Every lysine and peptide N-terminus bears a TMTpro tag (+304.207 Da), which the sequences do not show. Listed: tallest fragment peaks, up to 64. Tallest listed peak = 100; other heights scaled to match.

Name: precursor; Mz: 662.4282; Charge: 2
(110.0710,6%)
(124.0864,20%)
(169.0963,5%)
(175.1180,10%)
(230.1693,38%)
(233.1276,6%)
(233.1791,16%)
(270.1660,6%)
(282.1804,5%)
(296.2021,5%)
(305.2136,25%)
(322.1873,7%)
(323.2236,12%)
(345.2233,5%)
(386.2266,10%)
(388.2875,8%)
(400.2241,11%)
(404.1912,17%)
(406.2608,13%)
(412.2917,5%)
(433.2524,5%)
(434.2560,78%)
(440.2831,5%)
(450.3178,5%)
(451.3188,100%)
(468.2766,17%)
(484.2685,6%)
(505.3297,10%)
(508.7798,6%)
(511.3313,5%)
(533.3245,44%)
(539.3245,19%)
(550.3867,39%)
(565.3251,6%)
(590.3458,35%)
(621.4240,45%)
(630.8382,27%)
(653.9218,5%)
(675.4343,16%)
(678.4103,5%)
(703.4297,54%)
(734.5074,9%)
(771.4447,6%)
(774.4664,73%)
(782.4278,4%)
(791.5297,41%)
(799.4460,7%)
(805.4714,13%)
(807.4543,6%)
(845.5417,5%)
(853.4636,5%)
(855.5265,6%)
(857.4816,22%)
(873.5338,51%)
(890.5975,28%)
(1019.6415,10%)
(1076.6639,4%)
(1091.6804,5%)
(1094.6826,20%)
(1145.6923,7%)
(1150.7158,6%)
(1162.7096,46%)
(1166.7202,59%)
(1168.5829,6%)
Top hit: EVGLAVK (99%)
Mods: only the fixed ones
Elemental formula: C48[13C]14H108N10[15N]4O16
Calculated monoisotopic mass: 1322.8419 Da
Error: -0.0 ppm
Protein match: NEDD8 ultimate buster 1 (Nub1, P54729)
Residues: 33-39
Precursor neutral mass: 1322.842 Da
Fragment matches: 451.3188 y1, 550.3867 y2, 621.4240 y3, 734.5074 y4, 791.5297 y5, 890.5975 y6, 434.2560 b1, 533.3245 b2, 590.3458 b3, 703.4297 b4, 774.4664 b5, 873.5338 b6, 855.5265 b6-H2O, 406.2608 a1, 505.3297 a2, 675.4343 a4, 845.5417 a6, 305.2136 whole tag

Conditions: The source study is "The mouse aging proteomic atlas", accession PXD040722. Origin (species): Mus musculus. Sample details: strain: C57BL/6J; genotype: wild type; mixed in run: ages 6, 15, 24 and 30 months. Digestion enzyme: trypsin. Instrument of acquisition: Orbitrap Fusion Lumos.